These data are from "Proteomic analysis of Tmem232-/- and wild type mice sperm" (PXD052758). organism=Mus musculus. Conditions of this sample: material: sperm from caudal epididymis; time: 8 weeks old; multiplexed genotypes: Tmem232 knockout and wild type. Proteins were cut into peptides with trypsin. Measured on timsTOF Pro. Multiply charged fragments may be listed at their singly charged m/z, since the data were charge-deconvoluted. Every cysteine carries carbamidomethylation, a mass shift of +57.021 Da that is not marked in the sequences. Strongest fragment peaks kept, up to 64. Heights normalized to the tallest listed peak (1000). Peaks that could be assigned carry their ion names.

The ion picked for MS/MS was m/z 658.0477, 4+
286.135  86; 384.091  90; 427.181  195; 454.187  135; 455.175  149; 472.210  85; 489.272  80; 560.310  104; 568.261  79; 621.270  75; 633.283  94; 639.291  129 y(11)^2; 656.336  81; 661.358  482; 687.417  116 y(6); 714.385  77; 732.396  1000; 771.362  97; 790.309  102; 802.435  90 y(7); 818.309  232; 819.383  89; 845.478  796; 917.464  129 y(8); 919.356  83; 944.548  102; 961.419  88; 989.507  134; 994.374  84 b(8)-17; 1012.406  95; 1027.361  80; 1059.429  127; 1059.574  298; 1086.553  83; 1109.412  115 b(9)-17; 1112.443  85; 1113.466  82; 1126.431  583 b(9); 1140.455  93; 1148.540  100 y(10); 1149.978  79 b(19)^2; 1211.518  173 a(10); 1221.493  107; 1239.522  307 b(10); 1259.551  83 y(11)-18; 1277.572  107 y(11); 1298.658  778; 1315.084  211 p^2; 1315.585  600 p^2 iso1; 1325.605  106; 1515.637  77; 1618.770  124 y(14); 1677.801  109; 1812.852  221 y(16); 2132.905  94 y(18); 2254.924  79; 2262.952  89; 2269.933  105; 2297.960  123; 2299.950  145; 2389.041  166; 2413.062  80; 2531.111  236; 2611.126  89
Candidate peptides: {"[Delta:H(2)C(2)]-VNKECCHGDLLECADDRAELAK": 0.60}
Precursor neutral mass: 2628.162 Da